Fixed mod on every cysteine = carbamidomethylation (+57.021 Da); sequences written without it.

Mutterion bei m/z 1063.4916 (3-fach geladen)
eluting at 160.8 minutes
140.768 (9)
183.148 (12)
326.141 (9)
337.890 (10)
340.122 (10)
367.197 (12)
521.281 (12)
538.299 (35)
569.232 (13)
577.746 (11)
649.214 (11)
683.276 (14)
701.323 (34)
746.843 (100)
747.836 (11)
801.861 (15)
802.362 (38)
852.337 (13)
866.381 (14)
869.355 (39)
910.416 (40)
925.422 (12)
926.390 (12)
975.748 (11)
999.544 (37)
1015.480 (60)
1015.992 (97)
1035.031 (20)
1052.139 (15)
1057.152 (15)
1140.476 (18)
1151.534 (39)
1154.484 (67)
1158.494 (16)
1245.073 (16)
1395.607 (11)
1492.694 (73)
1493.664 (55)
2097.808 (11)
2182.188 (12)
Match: QTNNQNWGSQPIAQQPLQGGDHSGNYGYK as its M+1 isotope
Confidence: strong
Next best: none found
Formula: C136H199N43O47; Calculated mass: 3186.4504 Da; Matched intensity: 67%; Backbone bonds with an ion: 9 of 28; Protein: Heterogeneous nuclear ribonucleoprotein Q (SYNCRIP, O60506); Order taken from the database: Q1-W7, G8-Q10, P11-I12, A13-Q15, L17-Q18, G19-D21, H22-S23, G24-Y26, G27-K29
What each peak is:
326.141  b3-18
340.122  internal DHS
367.197  y3
538.299  internal PIAQQ
569.232  b5-17
577.746  y11(2+)
683.276  b6-17
701.323  y6
746.843  y14(2+)
801.861  y15-18(2+)
802.362  y15-17(2+)
866.381  y16-17(2+)
869.355  b7-17
910.416  y17(2+)
925.422  y8
926.390  b8-17
1015.480  y19(2+)
1057.152  p-18(3+)
1140.476  b10-18
1151.534  y22(2+)
1154.484  y11
1158.494  b10
1395.607  y13
1492.694  y14

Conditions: Taxonomy: Homo sapiens. Experimental condition: strain: HCT116; material: cells; medium: SILAC RPMI 1640 with dialysed fetal bovine serum; method: triple SILAC, Q Exactive DDA Top12 proteome. Peptides were produced with trypsin as the protease. Frag. method: HCD.